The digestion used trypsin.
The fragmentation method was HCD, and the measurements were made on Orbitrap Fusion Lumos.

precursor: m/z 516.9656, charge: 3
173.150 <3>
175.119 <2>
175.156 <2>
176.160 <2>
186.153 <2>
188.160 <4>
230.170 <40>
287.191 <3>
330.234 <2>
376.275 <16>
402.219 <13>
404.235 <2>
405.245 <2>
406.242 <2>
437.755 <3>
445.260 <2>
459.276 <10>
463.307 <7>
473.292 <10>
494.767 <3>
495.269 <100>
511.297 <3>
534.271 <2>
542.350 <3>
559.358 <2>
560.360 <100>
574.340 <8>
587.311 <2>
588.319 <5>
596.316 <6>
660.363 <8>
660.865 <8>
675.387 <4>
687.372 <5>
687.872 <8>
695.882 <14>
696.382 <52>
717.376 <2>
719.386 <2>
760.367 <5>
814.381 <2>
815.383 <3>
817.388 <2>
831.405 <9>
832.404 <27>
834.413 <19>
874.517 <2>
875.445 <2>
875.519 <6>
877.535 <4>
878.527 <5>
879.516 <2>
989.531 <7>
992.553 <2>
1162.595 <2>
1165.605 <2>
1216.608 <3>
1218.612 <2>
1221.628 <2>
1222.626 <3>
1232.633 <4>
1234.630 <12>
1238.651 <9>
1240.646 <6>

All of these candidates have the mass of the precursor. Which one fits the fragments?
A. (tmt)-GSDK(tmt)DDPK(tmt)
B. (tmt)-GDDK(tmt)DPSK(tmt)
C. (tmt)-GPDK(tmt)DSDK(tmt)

Option B: (tmt)-GDDK(tmt)DPSK(tmt). How many b and y ions does each candidate match? 3 for A, 11 for B and 3 for C.

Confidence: 0.99
Ion assignments:
intact tag 230.17
b1 287.19
y1 376.28
b2 402.22
b4 2+ 437.76
y2 463.31
int. DK(tmt) 473.29
b5 2+ 495.27
y3-H2O 542.35
y3 560.36
y6 2+ 574.34
b7 2+ 587.31
int. DDK(tmt) 588.32
y4 675.39
b5 989.53